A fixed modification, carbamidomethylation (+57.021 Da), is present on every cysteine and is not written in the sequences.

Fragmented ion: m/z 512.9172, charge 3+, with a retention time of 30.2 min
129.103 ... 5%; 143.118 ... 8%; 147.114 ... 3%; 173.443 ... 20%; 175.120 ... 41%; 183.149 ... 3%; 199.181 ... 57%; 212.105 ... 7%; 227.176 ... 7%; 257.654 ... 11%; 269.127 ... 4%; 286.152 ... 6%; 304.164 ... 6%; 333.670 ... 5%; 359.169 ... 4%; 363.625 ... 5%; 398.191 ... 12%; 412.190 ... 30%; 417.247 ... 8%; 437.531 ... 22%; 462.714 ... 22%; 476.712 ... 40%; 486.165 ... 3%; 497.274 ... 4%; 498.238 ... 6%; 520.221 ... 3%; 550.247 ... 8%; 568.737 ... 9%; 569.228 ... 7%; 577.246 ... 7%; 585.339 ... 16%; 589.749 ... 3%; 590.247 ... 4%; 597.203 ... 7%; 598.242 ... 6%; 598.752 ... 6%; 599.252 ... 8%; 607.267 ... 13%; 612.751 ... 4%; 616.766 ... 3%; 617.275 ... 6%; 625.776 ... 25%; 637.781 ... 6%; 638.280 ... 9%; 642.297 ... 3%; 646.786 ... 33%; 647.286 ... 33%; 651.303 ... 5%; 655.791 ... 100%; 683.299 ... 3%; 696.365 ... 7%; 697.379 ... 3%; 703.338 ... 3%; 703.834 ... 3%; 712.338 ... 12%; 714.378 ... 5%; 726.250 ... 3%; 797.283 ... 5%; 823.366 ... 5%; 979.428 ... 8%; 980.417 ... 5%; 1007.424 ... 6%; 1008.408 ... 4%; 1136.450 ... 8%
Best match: IIPNFAEEAPIER with a calcium ion in place of two protons (+37.947 Da); the site is not settled
Match confidence: probable, 90%
Protein's organism: Fusobacterium nucleatum
Precursor neutral mass: 1535.730 Da
Labelled peaks:
* 655.79 = y11++
* 199.18 = a2
* 175.12 = y1
* 476.71 = y8++
* 647.29 = y11-NH3++
* 646.79 = y11-H2O++
* 437.53 = y11+++
* 585.34 = b5
* 607.27 = y10++
* 712.34 = y12++
* 257.65 = y4++
* 550.25 = y9++
* 417.25 = y3
* 599.25 = y10-NH3++ M+1
* 597.20 = internal PNFAE[Cation:Ca]
* 212.11 = internal PN
* 696.37 = y6-H2O
* 227.18 = b2
* 598.75 = y10-NH3++
* 304.16 = y2
* 286.15 = y2-H2O
* 714.38 = y6
* 823.37 = b7
* 497.27 = y4-NH3
* 703.83 = y12-H2O++ M+1
* 703.34 = y12-H2O++

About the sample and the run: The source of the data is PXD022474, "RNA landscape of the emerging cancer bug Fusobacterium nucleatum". Sampled organism(s): Fusobacterium nucleatum subsp. nucleatum ATCC 23726. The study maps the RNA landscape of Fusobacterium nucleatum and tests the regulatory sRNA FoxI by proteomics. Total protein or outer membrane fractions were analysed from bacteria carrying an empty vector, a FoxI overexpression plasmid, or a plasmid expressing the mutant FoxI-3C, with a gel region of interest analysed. Experimental condition: strain: ATCC 23726. The protease used was trypsin. The fragmentation method was HCD, and the measurements were made on Orbitrap Fusion.